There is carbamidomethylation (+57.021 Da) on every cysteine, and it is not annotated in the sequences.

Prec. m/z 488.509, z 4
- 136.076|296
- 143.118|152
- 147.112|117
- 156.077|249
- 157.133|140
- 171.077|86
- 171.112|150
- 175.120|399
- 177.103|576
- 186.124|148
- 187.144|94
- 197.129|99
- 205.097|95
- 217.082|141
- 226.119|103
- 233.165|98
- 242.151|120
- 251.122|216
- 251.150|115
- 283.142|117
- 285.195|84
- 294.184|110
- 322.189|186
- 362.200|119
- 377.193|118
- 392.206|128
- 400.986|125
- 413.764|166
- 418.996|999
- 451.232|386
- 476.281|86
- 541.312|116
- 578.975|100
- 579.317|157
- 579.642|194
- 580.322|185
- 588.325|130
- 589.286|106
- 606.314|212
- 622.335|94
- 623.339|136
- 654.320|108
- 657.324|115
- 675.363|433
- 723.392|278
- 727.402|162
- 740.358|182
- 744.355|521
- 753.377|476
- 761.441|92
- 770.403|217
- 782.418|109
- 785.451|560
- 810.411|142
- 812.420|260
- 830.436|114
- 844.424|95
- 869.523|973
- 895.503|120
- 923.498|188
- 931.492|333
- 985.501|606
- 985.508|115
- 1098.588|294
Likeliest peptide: TDVPQGAAILGAISGAHHVH
Reliability: 90%
Alternative assignments: -
PTMs: none; Theoretical neutral mass: 1950.0072 Da; Share of listed intensity explained: 16%; Cleavages seen: 8 of 19; Measured neutral mass: 1950.007 Da; Order taken from the database: T1-D2, V3-A8, G11-I13, G15-H17, H18-V19
Fragment annotation: 156.077 = y1 | 217.082 = b2 | 392.206 = y3 | 657.324 = y6 | 740.358 = b8 | 744.355 = y7 | 985.501 = y10 | 1098.588 = y11

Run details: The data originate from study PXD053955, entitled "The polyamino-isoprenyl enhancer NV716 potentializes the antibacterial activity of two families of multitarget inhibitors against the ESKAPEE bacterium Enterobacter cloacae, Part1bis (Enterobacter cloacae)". In terms of species, the sample is from Enterobacter cloacae. The study tests whether the membrane-permeabilizing enhancer NV716 lets oxadiazolone (OX) and cyclipostin/cyclophostin (CyC) inhibitors act on Enterobacter cloacae. It identifies their protein targets by click-chemistry activity-based protein profiling. Cultures were treated with alkyne probes iBPyneOX or CyC32yne plus NV716, or DMSO plus NV716 as the control. Biotin-clicked proteins were enriched on streptavidin and compared by label-free quantification. Experimental condition: strain: ATCC 23355; material: cell lysate; extract: streptavidin enrichment of click-labelled proteins. The proteins had been digested by trypsin. Data acquired on Q Exactive Plus. Charge deconvolution was applied to those fragments whose charge was readable.